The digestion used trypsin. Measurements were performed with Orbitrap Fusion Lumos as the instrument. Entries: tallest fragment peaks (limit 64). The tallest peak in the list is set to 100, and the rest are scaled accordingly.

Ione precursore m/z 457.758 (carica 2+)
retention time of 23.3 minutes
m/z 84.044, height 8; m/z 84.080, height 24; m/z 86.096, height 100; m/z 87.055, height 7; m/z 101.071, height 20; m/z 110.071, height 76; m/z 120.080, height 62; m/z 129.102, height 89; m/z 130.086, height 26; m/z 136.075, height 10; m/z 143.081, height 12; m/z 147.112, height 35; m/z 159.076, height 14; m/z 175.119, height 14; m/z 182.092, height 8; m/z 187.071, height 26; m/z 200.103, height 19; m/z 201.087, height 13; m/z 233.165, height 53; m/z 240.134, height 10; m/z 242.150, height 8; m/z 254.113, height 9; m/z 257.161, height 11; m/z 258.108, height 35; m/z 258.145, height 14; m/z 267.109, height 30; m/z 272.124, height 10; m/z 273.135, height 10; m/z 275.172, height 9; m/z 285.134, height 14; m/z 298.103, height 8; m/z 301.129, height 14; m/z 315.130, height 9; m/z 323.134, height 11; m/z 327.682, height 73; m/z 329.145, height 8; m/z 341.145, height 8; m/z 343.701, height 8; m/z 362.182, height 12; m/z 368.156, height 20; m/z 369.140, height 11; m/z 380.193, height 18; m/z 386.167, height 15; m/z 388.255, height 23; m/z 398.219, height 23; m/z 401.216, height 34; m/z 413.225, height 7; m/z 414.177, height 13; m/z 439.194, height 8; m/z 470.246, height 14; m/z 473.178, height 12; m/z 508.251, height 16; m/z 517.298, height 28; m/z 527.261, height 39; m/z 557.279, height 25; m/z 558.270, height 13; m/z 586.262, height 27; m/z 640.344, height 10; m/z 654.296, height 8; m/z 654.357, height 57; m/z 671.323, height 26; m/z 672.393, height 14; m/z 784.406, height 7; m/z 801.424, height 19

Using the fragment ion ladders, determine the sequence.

For precursor m/z 457.758 and charge 2+: neutral mass 913.501 Da.

y-ion ladder, read starting at the C-terminus, from H2O plus a proton (19.018):
y1 147.112: +128.094 = K
y2 275.172: +128.060 = Q
y3 388.255: +113.083 = L/I
y4 517.298: +129.043 = E
y5 654.357: +137.059 = H
y6 801.424: +147.067 = F
Between the last y ion and the whole peptide (MH+): 113.08 = L/I

b series from the N-terminal end, starting value H+ (1.007):
b(n) 398.219: +397.212 = an unassigned stretch
b(n) 527.261: +129.042 = E
b(n) 640.344: +113.083 = L/I
Beyond the last b ion, up to the whole peptide (MH+, less water): 256.15 = a gap, perhaps K + Q

The assignment is LFHEIQK, and calculation gives its mass as 913.502 Da. These steps cannot tell L from I.

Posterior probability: 99%
Peaks accounted for: 147.112 (y1), 275.172 (y2), 388.255 (y3), 517.298 (y4), 654.357 (y5), 327.682 (y5++), 801.424 (y6), 401.216 (y6++), 398.219 (b3), 527.261 (b4), 640.344 (b5), 129.102 (y1-H2O), 130.086 (y1-NH3), 257.161 (y2-H2O), 258.145 (y2-NH3), 784.406 (y6-NH3), 233.165 (a2), 242.150 (internal IQ), 267.109 (internal HE), 285.134 (internal FH), 362.182 (internal HEI-H2O), 380.193 (internal HEI), 414.177 (internal FHE), 508.251 (internal HEIQ), 84.044 (immonium E-H2O), 84.080 (immonium K-NH3), 86.096 (immonium L/I), 101.071 (immonium Q), 110.071 (immonium H), 120.080 (immonium F)
Likely also present: HYDGLLNSGHTR, 3+, precursor 457.22. Ions: 175.119 (y1), 301.129 (b2), 413.225 (y3), 470.246 (y4), 473.178 (b4), 557.279 (y5), 586.262 (b5), 671.323 (y6)